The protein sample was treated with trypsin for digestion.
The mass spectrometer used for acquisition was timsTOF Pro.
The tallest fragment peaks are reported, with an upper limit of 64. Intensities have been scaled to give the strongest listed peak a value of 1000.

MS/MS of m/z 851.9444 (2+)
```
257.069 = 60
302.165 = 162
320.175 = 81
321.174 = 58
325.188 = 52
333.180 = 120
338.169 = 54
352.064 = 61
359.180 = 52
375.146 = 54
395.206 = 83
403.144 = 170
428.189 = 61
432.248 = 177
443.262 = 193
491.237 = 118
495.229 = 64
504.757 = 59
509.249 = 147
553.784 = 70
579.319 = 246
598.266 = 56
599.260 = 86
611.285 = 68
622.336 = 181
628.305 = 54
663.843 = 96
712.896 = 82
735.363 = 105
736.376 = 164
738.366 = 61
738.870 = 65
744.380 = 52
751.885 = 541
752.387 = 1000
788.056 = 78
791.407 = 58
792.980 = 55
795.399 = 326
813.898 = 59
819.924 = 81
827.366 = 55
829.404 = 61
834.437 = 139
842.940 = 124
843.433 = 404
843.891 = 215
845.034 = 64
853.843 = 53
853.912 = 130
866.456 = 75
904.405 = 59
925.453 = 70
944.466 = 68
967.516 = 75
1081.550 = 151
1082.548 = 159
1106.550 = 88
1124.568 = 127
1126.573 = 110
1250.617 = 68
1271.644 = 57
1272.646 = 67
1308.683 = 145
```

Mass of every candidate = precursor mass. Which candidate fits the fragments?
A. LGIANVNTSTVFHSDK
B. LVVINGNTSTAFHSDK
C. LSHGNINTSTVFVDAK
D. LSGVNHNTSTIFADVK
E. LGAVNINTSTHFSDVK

C
Counting the matched b and y ions gives 1 for A, 1 for B, 15 for C, 6 for D and 1 for E.

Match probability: 0.99
Labelled peaks: 320.175 b(3)-18, 333.180 y(3), 395.206 b(4), 432.248 y(4), 491.237 b(5)-18, 509.249 b(5), 553.784 b(11)-18^2+, 579.319 y(5), 622.336 b(6), 736.376 b(7), 751.885 y(14)^2+, 795.399 y(15)^2+, 842.940 p-18^2+, 843.433 p-17^2+, 866.456 y(8), 967.516 y(9), 1081.550 y(10), 1082.548 y(10) 13C, 1106.550 b(11)-18, 1124.568 b(11), 1271.644 b(12), 1272.646 b(12) 13C, 1308.683 y(12)